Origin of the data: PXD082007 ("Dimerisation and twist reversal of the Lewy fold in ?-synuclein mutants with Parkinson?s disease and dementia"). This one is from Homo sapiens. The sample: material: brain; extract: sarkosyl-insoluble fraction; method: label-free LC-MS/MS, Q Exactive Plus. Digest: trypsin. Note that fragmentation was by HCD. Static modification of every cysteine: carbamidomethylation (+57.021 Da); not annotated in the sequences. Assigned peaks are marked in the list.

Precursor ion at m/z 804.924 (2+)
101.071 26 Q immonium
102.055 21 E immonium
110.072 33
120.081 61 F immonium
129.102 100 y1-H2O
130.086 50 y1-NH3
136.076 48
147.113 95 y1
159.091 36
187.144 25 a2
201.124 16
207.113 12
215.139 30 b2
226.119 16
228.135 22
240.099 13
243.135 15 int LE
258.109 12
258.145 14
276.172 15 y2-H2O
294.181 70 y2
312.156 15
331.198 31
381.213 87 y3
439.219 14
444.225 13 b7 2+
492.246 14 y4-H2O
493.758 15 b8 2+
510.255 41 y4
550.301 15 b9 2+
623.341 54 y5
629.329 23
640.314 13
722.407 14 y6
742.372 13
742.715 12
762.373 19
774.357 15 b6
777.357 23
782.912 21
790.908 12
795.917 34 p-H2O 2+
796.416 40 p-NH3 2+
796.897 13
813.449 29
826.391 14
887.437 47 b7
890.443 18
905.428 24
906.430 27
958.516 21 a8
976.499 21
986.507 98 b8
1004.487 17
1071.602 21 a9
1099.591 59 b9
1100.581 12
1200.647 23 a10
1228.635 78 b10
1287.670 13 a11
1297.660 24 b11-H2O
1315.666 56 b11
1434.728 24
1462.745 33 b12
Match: TLQRDCLVLESFK (firm, 99%)
Mods: only the fixed ones; Molecular formula: C70H117N19O22S; Calculated mass: 1607.8341 Da; Explained intensity: 68%; Bond coverage: 8 of 12; Order not shown by the fragments: T1-L2, Q3-C6